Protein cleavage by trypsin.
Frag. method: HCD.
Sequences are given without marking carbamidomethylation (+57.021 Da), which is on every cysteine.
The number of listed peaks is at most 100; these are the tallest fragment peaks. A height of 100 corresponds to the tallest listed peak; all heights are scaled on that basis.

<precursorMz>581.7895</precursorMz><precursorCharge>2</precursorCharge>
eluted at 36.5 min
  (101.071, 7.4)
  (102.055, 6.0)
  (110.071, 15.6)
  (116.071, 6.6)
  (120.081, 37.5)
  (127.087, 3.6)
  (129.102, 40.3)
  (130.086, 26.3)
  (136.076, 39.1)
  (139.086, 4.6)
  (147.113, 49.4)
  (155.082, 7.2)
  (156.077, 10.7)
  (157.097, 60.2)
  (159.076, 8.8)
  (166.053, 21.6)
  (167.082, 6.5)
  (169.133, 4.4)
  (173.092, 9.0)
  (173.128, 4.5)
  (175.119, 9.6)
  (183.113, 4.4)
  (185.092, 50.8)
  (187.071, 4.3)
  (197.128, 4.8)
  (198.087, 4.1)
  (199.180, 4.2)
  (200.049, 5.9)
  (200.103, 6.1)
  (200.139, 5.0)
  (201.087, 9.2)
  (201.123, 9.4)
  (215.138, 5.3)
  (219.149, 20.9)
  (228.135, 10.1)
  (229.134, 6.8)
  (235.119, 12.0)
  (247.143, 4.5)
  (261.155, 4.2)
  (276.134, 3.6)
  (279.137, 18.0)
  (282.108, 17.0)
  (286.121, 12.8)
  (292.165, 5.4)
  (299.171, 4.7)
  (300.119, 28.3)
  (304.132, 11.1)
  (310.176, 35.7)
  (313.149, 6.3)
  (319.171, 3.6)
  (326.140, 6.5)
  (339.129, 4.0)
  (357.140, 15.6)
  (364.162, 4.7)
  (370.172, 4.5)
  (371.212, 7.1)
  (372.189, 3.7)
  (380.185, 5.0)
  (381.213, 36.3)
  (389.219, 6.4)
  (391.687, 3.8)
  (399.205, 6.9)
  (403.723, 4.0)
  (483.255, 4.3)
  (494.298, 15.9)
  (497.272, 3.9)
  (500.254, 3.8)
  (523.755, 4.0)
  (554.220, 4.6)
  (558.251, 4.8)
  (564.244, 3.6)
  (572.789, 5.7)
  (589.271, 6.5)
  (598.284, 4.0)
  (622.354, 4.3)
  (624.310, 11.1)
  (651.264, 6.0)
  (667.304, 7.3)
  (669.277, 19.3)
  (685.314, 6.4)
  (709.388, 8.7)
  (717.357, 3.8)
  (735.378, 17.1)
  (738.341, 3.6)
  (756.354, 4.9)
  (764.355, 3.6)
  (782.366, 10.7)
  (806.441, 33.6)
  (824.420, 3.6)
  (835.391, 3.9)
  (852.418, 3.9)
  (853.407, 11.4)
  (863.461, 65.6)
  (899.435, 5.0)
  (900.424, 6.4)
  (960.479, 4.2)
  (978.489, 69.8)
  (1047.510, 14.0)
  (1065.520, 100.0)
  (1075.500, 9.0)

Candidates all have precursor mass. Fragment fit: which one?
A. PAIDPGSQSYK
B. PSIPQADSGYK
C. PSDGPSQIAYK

C. Looking at matched b and y ions, we get 4 for A, 6 for B and 17 for C.

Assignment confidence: 99%
Peaks accounted for: Imm-Q at 101.07 | int(GP-CO) at 127.09 | y1-H2O+ at 129.10 | y1-NH3+ at 130.09 | Imm-Y at 136.08 | y1+ at 147.11 | int(GP) at 155.08 | a2+ at 157.10 | b2-H2O+ at 167.08 | b2+ at 185.09 | b3-H2O+ at 282.11 | y2-H2O+ at 292.17 | b3+ at 300.12 | y2+ at 310.18 | int(PSQ) at 313.15 | b4-H2O+ at 339.13 | b4+ at 357.14 | int(GPSQ) at 370.17 | y3+ at 381.21 | y7++ at 403.72 | y4+ at 494.30 | int(PSQIA) at 497.27 | parent-H2O++ at 572.79 | y5+ at 622.35 | b7+ at 669.28 | y6+ at 709.39 | b8-H2O+ at 764.36 | b8+ at 782.37 | y7+ at 806.44 | b9-H2O+ at 835.39 | b9+ at 853.41 | y8+ at 863.46 | y9-H2O+ at 960.48 | y9+ at 978.49 | y10-H2O+ at 1047.51 | y10+ at 1065.52